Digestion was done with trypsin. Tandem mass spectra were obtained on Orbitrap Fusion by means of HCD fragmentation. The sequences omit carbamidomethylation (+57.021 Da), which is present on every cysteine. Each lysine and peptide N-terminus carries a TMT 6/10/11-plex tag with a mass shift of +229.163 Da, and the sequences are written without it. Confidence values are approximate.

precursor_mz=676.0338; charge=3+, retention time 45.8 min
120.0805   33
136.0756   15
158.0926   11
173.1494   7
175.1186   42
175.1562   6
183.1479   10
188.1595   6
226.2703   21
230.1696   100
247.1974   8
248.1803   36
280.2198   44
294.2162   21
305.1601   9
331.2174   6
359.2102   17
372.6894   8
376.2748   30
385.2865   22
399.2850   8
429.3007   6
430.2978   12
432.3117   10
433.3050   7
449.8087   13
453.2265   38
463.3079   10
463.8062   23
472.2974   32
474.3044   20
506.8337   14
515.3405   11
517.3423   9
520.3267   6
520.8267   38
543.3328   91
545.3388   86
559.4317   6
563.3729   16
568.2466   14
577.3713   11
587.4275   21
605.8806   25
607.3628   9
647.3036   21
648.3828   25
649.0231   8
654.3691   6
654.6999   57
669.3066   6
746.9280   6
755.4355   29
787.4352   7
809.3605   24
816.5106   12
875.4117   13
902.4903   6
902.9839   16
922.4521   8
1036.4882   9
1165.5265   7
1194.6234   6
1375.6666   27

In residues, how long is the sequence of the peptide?
13 residues long.

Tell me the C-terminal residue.
R, arginine.

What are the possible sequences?
- KPLENLGM(ox)TDMFR, probability 99%

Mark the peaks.
y1 = 175.1186, y3 = 453.2265, y5 = 669.3066, b1 = 587.4275, b1²⁺ = 294.2162, b3²⁺ = 399.2850, b4²⁺ = 463.8062, b5²⁺ = 520.8267, b6²⁺ = 577.3713, b7²⁺ = 605.8806, b10²⁺ = 787.4352, y1-NH3 = 158.0926, y2-NH3 = 305.1601, y7-CH4SO = 809.3605, y9-CH4SO = 1036.4882, y10-CH4SO = 1165.5265, y12-CH4SO = 1375.6666, a1 = 559.4317, prec-CH4SO³⁺ = 654.6999, immonium F = 120.0805, intact tag = 230.1696